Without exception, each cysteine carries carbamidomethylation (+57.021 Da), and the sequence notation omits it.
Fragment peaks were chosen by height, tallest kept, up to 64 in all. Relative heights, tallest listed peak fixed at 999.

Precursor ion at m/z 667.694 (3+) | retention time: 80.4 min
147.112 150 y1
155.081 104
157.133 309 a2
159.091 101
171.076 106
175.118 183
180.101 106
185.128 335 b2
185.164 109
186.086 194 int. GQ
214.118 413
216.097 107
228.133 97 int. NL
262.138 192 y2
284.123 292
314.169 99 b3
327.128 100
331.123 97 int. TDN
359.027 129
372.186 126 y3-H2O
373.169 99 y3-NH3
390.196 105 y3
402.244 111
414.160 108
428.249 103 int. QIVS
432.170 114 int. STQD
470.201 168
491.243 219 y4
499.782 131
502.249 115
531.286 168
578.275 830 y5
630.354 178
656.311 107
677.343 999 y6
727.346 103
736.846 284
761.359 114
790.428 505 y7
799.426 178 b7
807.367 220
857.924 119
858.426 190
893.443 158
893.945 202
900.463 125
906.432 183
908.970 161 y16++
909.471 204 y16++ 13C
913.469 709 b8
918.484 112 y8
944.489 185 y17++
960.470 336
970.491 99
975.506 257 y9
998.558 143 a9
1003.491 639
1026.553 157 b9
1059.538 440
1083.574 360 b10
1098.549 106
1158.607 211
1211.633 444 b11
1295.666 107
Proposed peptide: IAEIRTDNLGQIVSTQDK (near certain, 99%)
Elemental formula: C84H145N25O31; Theoretical neutral mass: 2000.0538 Da; Explained intensity: 54%; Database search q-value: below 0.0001; Taxon: Sparus aurata
Likely also present: GGVASGFQHVVTNDVEVQR (3+), giving y1 = 175.118 | b3 = 214.118 | y3 = 402.244 | y4 = 531.286 | y5 = 630.354 | y8 = 960.470 | y9 = 1059.538 | y10 = 1158.607 | y11 = 1295.666

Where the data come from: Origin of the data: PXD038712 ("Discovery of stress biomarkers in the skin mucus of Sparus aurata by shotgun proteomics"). Organism(s): Sparus aurata. Conditions of this sample: material: skin mucus; treatment: hypoxia. The peptides come from proteins digested with trypsin. Data were collected on Q Exactive.